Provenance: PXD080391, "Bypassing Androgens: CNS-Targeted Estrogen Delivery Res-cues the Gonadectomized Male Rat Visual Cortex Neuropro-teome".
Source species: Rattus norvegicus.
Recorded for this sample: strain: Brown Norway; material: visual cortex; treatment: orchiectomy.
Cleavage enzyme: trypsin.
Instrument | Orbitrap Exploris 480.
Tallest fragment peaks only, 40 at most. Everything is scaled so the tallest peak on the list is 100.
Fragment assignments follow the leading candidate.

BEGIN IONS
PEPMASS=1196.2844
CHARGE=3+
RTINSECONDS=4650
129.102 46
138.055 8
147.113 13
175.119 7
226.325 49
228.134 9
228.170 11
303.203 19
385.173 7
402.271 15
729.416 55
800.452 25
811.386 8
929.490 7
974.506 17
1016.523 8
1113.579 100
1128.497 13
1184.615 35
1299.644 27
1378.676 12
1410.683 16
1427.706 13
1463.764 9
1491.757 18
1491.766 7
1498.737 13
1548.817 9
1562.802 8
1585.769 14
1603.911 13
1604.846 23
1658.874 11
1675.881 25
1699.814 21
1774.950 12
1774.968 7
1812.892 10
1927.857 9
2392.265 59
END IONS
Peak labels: 147.113 (y1 +K), 303.203 (y3 +GV), 402.271 (y4 +V), 729.416 (y7 +PTE), 800.452 (y8 +A), 929.490 (y9 +E), 1016.523 (y10 +S), 1113.579 (y11 +P), 1184.615 (y12 +A), 1299.644 (y13 +D), 1427.706 (y14 +Q), 1498.737 (y15 +A), 1585.769 (y16 +S), 1699.814 (y17 +N), 1812.892 (y18 +I), 228.170 (b2 +VK), 974.506 (b9), 1378.676 (b13), 1491.757 (b14 +L), 1604.846 (b15 +I), 1675.881 (b16 +A), 1774.950 (b17 +V), 129.102 (y1-H2O), 1410.683 (y14-NH3), 1463.764 (a14), 228.134 (IN internal), 385.173 (APSE internal)
Match: VKAFNNKGDGPYSLIAVINSAQDAPSEAPTEVGVK 99%
Mods: none | Theoretical neutral mass: 3585.8315 Da | Precursor error: -0.0 ppm | Explained intensity: 74% | Backbone bonds with an ion: 21 of 34 | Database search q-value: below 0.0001 | Source protein: Contactin-1 (Cntn1, Q63198) | Protein's organism: Rattus norvegicus | Precursor neutral mass: 3585.831 Da | Order not shown by the fragments: V1-K2, A3-D9, G10-S13, P29-E31, G33-V34